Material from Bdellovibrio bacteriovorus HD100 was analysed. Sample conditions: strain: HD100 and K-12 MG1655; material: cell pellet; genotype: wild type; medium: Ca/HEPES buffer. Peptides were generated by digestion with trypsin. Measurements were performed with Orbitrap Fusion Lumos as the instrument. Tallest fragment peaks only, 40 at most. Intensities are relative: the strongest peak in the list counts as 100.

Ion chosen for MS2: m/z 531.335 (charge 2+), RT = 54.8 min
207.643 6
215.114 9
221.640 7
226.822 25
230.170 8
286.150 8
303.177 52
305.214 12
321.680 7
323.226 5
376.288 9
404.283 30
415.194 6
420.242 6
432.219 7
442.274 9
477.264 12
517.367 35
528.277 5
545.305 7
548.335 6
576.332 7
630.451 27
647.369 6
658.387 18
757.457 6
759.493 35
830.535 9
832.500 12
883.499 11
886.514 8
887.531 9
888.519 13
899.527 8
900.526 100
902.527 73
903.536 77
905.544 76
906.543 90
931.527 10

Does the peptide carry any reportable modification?
Yes, namely a TMTpro tag on the N-terminus.

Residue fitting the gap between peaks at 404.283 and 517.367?
A difference of 113.084 is observed; it matches leucine or isoleucine (L/I), residue mass 113.084.

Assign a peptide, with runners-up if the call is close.
[+304.2071]-VLIEAGR
P(correct): 99%
Alternatives: -

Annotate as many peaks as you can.
215.114 [y2-NH3] | 286.150 [y3-NH3] | 303.177 [y3] | 305.214 [intact tag] | 376.288 [a1] | 404.283 [b1] | 415.194 [y4-NH3] | 432.219 [y4] | 517.367 [b2] | 528.277 [y5-NH3] | 545.305 [y5] | 630.451 [b3] | 658.387 [y6] | 759.493 [b4] | 830.535 [b5]

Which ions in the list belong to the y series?
y3, y4, y5 and y6.

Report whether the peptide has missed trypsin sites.
None were missed.

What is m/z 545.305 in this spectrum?
You are looking at y5 at m/z 545.305, which corresponds to the last 5 residues (IEAGR), charge 1+.

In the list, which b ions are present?
b1, b2, b3, b4 and b5.